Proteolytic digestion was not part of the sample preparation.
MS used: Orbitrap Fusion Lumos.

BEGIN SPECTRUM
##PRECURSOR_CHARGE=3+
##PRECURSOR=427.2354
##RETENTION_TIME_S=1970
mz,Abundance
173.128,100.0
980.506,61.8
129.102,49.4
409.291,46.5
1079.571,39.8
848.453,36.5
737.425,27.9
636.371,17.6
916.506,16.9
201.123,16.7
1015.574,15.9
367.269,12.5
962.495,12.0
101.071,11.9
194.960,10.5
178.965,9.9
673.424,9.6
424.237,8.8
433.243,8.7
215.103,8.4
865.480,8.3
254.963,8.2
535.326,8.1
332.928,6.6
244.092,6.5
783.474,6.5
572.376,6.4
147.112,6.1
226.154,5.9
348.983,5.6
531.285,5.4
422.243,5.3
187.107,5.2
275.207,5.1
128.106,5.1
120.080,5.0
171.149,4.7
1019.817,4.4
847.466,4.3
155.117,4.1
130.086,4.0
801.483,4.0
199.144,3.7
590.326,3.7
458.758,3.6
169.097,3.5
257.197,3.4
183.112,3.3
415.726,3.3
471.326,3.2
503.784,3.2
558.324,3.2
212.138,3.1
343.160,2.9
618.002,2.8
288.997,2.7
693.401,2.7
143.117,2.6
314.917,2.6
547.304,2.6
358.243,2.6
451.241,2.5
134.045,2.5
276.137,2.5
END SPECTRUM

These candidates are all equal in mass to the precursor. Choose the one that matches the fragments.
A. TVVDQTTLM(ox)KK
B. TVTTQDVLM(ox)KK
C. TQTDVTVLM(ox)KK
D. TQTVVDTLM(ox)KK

Option: A; peptide: TVVDQTTLM(ox)KK. Matches (b and y ions) = 11 for A, 7 for B, 4 for C and 5 for D.

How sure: 0.99
Fragment annotation:
y1+ 147.11
y2+ 275.21
y3+ 422.24
y4+ 535.33
y5+ 636.37
y6+ 737.43
y7+ 865.48
y7++ 433.24
y8+ 980.51
y9+ 1079.57
b2+ 201.12
y1-H2O+ 129.10
y1-NH3+ 130.09
y2-H2O+ 257.20
y3-CH4SO+ 358.24
y4-CH4SO+ 471.33
y5-CH4SO+ 572.38
y6-CH4SO+ 673.42
y7-CH4SO+ 801.48
y7-H2O+ 847.47
y7-NH3+ 848.45
y7-H2O++ 424.24
y8-CH4SO+ 916.51
y8-H2O+ 962.50
y9-CH4SO+ 1015.57
y9-H2O++ 531.29
b2-H2O+ 183.11
a2+ 173.13
int(VV-CO) 171.15
int(VD-CO) 187.11
int(VV) 199.14
int(VD) 215.10
int(DQ) 244.09
int(M(ox)K) 276.14
int(VDQ) 343.16
Imm-Q 101.07